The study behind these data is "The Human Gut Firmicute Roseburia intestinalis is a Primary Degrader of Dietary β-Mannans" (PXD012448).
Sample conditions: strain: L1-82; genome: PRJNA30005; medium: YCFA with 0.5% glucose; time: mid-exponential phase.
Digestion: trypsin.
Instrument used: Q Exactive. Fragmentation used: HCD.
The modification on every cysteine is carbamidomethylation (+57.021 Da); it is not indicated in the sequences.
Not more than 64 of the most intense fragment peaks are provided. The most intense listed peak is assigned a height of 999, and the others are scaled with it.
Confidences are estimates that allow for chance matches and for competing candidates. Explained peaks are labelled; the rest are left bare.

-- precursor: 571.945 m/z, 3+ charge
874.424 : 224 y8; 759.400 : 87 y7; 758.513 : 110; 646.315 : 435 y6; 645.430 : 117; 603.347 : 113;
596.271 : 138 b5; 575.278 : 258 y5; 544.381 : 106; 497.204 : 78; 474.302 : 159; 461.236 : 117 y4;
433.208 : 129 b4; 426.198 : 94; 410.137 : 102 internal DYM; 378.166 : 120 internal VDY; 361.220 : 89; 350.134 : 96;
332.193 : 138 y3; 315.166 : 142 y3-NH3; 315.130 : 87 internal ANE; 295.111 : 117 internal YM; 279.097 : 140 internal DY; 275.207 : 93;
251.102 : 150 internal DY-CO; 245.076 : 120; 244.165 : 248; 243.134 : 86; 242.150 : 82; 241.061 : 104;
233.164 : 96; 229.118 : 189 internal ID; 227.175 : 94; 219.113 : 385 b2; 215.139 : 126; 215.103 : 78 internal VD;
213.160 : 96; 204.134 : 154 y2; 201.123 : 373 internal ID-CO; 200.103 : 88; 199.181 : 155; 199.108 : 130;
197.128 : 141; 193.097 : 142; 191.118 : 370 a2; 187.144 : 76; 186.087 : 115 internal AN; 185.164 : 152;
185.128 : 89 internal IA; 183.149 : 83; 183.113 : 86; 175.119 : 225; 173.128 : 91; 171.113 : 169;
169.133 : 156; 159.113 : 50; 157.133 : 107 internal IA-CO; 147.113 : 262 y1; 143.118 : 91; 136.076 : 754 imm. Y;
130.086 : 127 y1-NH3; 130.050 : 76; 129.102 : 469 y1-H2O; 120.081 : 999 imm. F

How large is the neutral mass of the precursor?
Using (m/z − 1.00728) × 3, the mass is 1712.813 Da.

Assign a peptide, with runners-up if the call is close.
AFVDYMIDIANEQGK
ID confidence: firm

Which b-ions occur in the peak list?
b2, b4 and b5.

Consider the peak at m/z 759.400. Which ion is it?
m/z 759.400: y7, the last 7 residues (IANEQGK), charge 1+.